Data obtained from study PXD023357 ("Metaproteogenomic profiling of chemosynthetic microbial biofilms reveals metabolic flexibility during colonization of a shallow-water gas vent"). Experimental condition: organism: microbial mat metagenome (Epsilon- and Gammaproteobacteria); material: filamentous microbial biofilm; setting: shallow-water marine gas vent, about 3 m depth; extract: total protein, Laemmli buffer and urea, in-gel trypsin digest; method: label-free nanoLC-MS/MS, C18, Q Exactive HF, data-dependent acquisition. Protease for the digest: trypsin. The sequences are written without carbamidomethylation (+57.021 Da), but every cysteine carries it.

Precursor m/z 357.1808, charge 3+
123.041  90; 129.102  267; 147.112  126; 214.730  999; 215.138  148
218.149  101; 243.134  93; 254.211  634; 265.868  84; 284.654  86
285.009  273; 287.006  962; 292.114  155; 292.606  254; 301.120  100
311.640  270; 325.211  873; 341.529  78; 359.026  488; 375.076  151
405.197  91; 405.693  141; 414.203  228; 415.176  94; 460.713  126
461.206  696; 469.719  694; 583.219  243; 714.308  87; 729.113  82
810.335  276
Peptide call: IELLDMVAK with a calcium ion in place of two protons (+37.947 Da) (unlocalised) (0.90)
Interpreted peaks: {"147.11": "y1", "218.15": "y2", "301.12": "y5 2+", "714.31": "y6", "414.20": "y7 2+", "243.13": "b2", "129.10": "y1-H2O", "583.22": "y5-H2O", "292.11": "y5-H2O 2+", "292.61": "y5-NH3 2+", "405.20": "y7-H2O 2+", "405.69": "y7-NH3 2+", "469.72": "y8-H2O 2+", "215.14": "a2"}